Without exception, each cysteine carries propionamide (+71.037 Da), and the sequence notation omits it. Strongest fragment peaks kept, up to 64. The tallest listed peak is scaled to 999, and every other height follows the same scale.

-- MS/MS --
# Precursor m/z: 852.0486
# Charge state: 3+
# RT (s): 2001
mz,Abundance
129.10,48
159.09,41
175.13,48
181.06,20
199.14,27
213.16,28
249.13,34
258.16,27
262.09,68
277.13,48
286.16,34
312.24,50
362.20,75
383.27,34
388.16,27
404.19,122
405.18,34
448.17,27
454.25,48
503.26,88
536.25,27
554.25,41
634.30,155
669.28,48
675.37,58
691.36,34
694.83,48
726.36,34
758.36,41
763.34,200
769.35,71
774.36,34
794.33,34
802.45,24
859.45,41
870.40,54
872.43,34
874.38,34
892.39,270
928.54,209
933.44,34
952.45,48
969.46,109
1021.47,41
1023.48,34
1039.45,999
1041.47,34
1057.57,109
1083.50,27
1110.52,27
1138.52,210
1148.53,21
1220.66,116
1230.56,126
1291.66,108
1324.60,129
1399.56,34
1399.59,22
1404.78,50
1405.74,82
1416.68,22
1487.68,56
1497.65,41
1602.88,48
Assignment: YDKFNTTVNM[Oxidation]WVFEEMVNDR, probability 99%
PTMs: oxidation on M10
Residues whose order the peaks leave open: Y1-F4, N5-T6, N18-R20
Fragment ions:
1039.45,y8+
892.39,y7+
1138.52,y9+
763.34,y6+
634.30,y5+
1324.60,y10+
1230.56,b10+
404.19,y3+
969.46,b8+
503.26,y4+
769.35,b6+
262.09,int. NM[Oxidation]
870.40,b7+
952.45,b8-NH3+
758.36,b12++
554.25,b4+
159.09,immonium W
874.38,y7-H2O+
448.17,int. NM[Oxidation]W
536.25,b4-H2O+
1083.50,b9+
1399.59,b11-NH3+

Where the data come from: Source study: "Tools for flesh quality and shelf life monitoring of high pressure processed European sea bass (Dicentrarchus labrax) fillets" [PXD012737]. Sampled organism(s): Dicentrarchus labrax. Digested with trypsin. For these measurements the instrument was TripleTOF 5600.